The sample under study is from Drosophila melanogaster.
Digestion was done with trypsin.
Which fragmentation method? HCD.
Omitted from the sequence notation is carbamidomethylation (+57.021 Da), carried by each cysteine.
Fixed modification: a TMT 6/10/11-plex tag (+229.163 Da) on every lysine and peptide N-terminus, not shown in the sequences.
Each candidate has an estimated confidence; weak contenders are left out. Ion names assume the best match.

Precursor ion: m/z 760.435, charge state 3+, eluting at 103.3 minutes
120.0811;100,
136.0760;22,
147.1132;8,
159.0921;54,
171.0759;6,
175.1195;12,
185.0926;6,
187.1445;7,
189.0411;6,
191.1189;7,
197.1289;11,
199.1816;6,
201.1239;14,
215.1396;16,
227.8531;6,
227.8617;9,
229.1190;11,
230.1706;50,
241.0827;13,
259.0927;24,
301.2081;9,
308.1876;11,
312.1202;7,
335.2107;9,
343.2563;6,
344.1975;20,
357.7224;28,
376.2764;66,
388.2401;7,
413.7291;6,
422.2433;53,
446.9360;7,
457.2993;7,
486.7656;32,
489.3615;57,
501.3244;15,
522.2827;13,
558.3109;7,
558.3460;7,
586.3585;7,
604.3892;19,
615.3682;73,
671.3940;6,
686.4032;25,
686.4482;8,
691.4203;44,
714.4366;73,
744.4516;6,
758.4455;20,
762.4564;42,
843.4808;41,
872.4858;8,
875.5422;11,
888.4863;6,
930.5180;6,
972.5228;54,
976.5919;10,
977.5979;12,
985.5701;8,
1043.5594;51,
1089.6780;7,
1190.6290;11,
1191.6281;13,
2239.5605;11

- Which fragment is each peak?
  y1 +K (376.2764), y2 +I (489.3615), y3 +D (604.3892), y4 +S (691.4203), y5 +A (762.4564), y6 +L (875.5422), y7 +T (976.5919), y8 +L (1089.6780), b1 +A (301.2081), b2 +S (388.2401), b3 +I (501.3244), b4 +N (615.3682), b5 +V (714.4366), b6 +E (843.4808), b7 +E (972.5228), b8 +A (1043.5594), b9 +F (1190.6290), y5-H2O (744.4516), internal LT-CO (187.1445), internal LT-H2O (197.1289), internal SI (201.1239), internal LT (215.1396), internal VE (229.1190), internal EE-H2O (241.0827), internal EE (259.0927), imm. F (120.0811), intact tag (230.1706), y7 M+1 (977.5979), b9 M+1 (1191.6281)

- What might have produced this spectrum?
  ASINVEEAFLTLASDIK, 0.99

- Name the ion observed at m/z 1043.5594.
  What appears at m/z 1043.5594 is b8, namely the first 8 residues (ASINVEEA), charge 1+.